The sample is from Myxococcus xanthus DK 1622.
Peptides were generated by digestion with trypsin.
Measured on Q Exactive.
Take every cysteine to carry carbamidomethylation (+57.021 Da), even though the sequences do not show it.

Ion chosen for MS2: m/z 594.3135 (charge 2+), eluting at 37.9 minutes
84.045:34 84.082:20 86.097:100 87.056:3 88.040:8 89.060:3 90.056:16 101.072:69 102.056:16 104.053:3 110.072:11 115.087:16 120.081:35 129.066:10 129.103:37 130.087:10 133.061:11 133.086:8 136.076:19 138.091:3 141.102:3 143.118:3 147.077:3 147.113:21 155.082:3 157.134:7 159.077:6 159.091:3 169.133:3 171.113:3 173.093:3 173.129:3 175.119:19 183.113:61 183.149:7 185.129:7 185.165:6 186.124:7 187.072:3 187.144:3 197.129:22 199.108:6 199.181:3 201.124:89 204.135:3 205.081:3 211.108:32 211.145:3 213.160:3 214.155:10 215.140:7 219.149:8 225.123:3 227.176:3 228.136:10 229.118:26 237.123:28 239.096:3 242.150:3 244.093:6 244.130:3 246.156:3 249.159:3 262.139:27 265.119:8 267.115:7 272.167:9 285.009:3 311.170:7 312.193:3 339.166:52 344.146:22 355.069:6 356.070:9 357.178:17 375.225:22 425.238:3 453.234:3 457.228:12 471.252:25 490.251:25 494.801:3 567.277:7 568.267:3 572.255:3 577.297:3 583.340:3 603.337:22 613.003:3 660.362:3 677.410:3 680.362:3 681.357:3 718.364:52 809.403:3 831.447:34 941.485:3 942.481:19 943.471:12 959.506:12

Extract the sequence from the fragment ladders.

The 2+ precursor ion, m/z 594.3135, has neutral mass 1186.612 Da.

In the y series, reading runs from the C-terminus and begins at water plus a proton (19.018):
y1 147.113: +128.095 = K
y2 262.139: +115.026 = D
y3 375.225: +113.086 = L/I
y4 490.251: +115.026 = D
y5 603.337: +113.086 = L/I
y6 718.364: +115.027 = D
y7 831.447: +113.083 = L/I
y8 959.506: +128.059 = Q
Taking the last y ion from MH+ leaves 228.11 = a gap that fits D + L/I, or E + V (order open)

b ladder (N-terminus first), start = proton (1.007):
b2 229.118: +228.111 = a gap that fits D + L/I, or E + V, or M + P (order open)
b3 357.178: +128.060 = Q

The steps fix {228.111}QLDLDLDK, where a mass stands for residues that they leave open. Leu and Ile weigh the same, so both are written L.

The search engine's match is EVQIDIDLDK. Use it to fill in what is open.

228.111 Da is EV, whose residues add up to 228.111.
Its calculated mass is 1186.608 Da, and the precursor gives 1186.612.

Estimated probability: 0.99
Assigned peaks: {"86.097": "imm(L/I)", "201.124": "a2", "101.072": "imm(Q)", "339.166": "b3-H2O", "718.364": "y6", "129.103": "y1-H2O", "831.447": "y7", "84.045": "imm(E-H2O)", "211.108": "b2-H2O", "262.139": "y2", "229.118": "b2", "471.252": "y8-H2O²⁺", "490.251": "y4", "603.337": "y5", "375.225": "y3", "344.146": "int DID", "147.113": "y1", "84.082": "imm(K-NH3)", "942.481": "y8-NH3", "357.178": "b3", "102.056": "a1", "959.506": "y8", "457.228": "int IDID", "130.087": "y1-NH3", "214.155": "int QI-CO", "228.136": "int VQ", "88.040": "imm(D)", "567.277": "b5-H2O", "680.362": "b6-H2O", "453.234": "b4-NH3", "244.130": "y2-H2O", "941.485": "y8-H2O", "568.267": "b5-NH3", "242.150": "int QI"}